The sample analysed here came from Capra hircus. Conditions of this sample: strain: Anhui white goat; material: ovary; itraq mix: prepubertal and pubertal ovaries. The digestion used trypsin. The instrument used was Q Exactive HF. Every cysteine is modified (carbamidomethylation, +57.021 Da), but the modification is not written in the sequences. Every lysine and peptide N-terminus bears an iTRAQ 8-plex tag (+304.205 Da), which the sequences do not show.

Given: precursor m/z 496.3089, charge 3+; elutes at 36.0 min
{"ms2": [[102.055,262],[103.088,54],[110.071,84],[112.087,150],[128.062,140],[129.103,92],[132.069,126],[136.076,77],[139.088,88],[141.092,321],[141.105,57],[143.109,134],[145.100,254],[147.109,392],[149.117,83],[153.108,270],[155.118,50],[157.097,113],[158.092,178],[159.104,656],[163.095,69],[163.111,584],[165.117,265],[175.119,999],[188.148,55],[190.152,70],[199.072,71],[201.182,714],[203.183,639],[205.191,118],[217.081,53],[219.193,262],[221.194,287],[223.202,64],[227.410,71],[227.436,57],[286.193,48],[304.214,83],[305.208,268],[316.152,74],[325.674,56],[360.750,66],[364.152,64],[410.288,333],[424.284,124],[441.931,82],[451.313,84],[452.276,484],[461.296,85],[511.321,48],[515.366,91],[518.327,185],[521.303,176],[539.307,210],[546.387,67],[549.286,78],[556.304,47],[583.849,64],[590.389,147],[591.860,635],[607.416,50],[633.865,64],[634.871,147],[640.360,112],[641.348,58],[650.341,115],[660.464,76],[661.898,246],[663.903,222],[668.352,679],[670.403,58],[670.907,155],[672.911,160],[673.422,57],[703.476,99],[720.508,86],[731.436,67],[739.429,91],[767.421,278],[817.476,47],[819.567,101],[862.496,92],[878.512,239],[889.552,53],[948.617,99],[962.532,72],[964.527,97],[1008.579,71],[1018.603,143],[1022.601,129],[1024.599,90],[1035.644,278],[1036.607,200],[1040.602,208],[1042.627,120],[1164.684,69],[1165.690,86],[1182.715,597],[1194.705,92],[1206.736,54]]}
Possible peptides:
  FSEVLKR - 99%
Monoisotopic mass: 1485.9129 Da
Mass error: -5.4 ppm
Matched intensity: 33%
Bonds covered: 6 of 6
Species: Capra hircus
Neutral mass: 1485.905 Da
Residues the ladder does not order: none
Explained peaks:
mz,ion
175.119,y1
607.416,y2
304.214,y2^2
720.508,y3
360.750,y3^2
819.567,y4
410.288,y4^2
948.617,y5
1035.644,y6
518.327,y6^2
452.276,b1
539.307,b2
668.352,b3
767.421,b4
158.092,y1-NH3
590.389,y2-NH3
703.476,y3-NH3
1018.603,y6-NH3
521.303,b2-H2O
650.341,b3-H2O
862.496,b5-H2O
424.284,a1
511.321,a2
640.360,a3
739.429,a4
316.152,internal SEV
102.055,imm. E
112.087,imm. R-NH3